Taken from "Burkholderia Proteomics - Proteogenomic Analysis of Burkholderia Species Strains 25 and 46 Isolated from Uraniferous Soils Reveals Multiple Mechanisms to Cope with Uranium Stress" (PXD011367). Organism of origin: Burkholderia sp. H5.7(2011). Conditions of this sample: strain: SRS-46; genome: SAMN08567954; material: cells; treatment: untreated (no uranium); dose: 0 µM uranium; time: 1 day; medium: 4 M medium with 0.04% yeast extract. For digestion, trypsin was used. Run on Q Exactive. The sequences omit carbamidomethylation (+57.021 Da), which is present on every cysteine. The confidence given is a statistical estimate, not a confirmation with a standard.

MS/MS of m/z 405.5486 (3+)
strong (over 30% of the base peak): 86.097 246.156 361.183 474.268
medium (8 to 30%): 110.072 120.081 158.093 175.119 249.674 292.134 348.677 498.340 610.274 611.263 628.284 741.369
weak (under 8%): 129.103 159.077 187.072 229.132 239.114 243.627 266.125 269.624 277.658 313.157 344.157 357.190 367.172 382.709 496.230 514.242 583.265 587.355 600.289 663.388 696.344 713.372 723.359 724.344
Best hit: AGHTFNLLDAR [firm]
Theoretical neutral mass: 1213.6204 Da | Intensity explained: 83% | Bond coverage: 8 of 10 | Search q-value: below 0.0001 | Neutral mass: 1213.624 Da
Identified fragments:
175.119,y1
246.156,y2
361.183,y3
474.268,y4
587.355,y5
266.125,b3
367.172,b4
514.242,b5
628.284,b6
741.369,b7
158.093,y1-NH3
229.132,y2-NH3
344.157,y3-NH3
496.230,b5-H2O
610.274,b6-H2O
611.263,b6-NH3
723.359,b7-H2O
724.344,b7-NH3
600.289,a6
713.372,a7
159.077,int DA-CO
187.072,int DA
239.114,int HT
86.097,immonium L/I
110.072,immonium H
120.081,immonium F